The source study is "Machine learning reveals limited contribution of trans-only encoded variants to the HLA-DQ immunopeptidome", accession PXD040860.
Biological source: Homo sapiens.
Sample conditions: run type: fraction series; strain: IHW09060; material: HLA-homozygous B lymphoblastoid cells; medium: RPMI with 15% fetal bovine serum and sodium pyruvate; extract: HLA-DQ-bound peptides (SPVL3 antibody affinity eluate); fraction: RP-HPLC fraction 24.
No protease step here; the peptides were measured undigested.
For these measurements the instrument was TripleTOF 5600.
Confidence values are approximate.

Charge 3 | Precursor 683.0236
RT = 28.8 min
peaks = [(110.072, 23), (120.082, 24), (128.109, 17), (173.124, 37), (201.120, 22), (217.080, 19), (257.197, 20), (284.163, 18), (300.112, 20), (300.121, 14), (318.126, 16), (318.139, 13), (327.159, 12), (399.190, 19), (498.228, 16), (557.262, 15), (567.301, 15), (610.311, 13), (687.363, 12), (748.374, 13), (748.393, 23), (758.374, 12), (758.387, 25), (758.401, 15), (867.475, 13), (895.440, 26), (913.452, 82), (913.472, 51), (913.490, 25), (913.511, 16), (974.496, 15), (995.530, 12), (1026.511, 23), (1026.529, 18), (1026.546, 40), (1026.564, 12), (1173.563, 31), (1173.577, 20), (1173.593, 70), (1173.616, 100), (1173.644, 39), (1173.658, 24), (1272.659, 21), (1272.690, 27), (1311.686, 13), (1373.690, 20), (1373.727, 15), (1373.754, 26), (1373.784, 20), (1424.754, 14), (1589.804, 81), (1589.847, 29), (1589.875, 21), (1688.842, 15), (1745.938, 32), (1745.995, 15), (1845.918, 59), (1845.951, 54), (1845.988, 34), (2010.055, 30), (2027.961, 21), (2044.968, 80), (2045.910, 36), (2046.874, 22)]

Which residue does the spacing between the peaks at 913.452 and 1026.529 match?
Between the peaks lies a gap of 113.077, matching leucine or isoleucine (L/I), for which the residue mass is 113.084.

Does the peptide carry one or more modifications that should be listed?
No.

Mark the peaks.
913.452 (y7) | 1026.529 (y8 +L) | 1173.616 (y9 +F) | 1272.659 (y10 +V) | 1373.727 (y11 +T) | 687.363 (y11^2) | 1589.804 (y13 +SE) | 1688.842 (y14 +V) | 1745.938 (y15 +G) | 974.496 (y17^2 +TT) | 201.120 (b2 +VT) | 895.440 (y7-18) | 284.163 (b3-18) | 173.124 (a2) | 300.121 (int SET-18) | 318.126 (int SET) | 498.228 (int PRED) | 748.374 (int PREDHL) | 110.072 (imm. H) | 120.082 (imm. F)

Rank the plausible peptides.
VTTGVSETVFLPREDHLF [very strong, 99%]

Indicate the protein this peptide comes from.
HLA class II histocompatibility antigen, DR alpha chain (HLA-DRA, P01903), residues 153 to 170.

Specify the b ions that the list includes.
b2.

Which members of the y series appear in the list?
y7, y8, y9, y10, y11, y13, y14, y15 and y17.